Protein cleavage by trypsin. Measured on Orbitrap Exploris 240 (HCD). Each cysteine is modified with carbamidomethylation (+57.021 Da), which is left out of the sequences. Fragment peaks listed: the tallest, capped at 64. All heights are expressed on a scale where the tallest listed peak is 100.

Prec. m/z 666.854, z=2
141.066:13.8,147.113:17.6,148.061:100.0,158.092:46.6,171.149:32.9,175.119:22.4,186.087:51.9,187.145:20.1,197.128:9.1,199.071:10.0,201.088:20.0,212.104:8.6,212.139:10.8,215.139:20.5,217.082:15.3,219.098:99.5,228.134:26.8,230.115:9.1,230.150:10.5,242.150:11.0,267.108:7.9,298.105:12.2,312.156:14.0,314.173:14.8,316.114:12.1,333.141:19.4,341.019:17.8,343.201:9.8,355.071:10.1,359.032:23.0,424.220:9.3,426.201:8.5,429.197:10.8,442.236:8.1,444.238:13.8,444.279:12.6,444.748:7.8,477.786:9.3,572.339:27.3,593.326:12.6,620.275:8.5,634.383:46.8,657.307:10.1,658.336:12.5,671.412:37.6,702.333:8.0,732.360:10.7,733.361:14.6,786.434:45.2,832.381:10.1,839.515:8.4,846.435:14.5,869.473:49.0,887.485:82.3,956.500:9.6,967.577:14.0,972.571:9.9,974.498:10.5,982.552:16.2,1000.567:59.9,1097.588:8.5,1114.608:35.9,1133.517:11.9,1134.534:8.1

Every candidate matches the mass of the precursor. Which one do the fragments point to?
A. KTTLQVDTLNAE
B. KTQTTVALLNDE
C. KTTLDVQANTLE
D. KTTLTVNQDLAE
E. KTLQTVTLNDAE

A: KTTLQVDTLNAE.

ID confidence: very high, 99%
What each peak is: 148.061 -> y1; 219.098 -> y2; 333.141 -> y3; 230.150 -> b2; 444.279 -> b4; 572.339 -> b5; 671.412 -> b6; 786.434 -> b7; 887.485 -> b8; 1000.567 -> b9; 1114.608 -> b10; 593.326 -> b11++; 201.088 -> y2-H2O; 316.114 -> y3-NH3; 429.197 -> y4-NH3; 212.139 -> b2-H2O; 314.173 -> b3-NH3; 869.473 -> b8-H2O; 982.552 -> b9-H2O; 1097.588 -> b10-NH3; 972.571 -> a9; 658.336 -> precursor-NH3++; 158.092 -> int. NA-CO; 186.087 -> int. NA; 187.145 -> int. TL-CO; 197.128 -> int. TL-H2O; 199.071 -> int. DT-H2O; 215.139 -> int. TL; 217.082 -> int. DT; 228.134 -> int. QV; 242.150 -> int. LQ